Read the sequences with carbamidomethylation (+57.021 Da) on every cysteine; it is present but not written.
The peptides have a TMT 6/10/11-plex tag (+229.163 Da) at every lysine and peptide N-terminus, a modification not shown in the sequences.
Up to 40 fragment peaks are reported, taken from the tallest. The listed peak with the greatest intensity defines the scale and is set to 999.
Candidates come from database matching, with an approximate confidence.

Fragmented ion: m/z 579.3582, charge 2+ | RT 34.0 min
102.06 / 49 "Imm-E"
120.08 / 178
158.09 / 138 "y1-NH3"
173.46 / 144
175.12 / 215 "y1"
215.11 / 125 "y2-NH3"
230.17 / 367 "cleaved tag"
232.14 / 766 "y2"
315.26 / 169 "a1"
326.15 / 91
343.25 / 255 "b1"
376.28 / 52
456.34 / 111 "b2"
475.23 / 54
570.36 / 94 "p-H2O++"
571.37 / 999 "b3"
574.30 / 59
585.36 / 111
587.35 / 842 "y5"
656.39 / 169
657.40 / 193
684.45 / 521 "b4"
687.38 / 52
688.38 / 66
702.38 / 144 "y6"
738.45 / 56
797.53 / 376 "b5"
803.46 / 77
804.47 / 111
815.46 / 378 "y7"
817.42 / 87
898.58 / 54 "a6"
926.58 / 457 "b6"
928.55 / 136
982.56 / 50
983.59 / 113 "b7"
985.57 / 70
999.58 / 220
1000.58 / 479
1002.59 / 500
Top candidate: ILDLLEGR
Estimated confidence: 99%
PTMs: only the fixed ones | Chemical formula: C49[13C]4H93N12[15N]O15 | Theoretical neutral mass: 1156.7019 Da | Matched intensity: 68% | Bond coverage: 7 of 7 | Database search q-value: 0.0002 | Protein match: POC1 centriolar protein homolog B (POC1B, Q8TC44) | Residues: 254-261 | Order not shown by the fragments: none
Probable co-eluting peptide: NAGLAFIELVNEGR (3+), giving y4 475.23, y5 574.30, b4 585.36, b5 656.39, y6 687.38, b6 803.46

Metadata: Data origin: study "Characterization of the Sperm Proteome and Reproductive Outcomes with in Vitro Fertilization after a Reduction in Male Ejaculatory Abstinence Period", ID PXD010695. Sample from Homo sapiens. Recorded for this sample: material: sperm from semen; clinical group: normal. Proteins were digested with trypsin. Fragmentation by HCD; spectra measured on Orbitrap Fusion.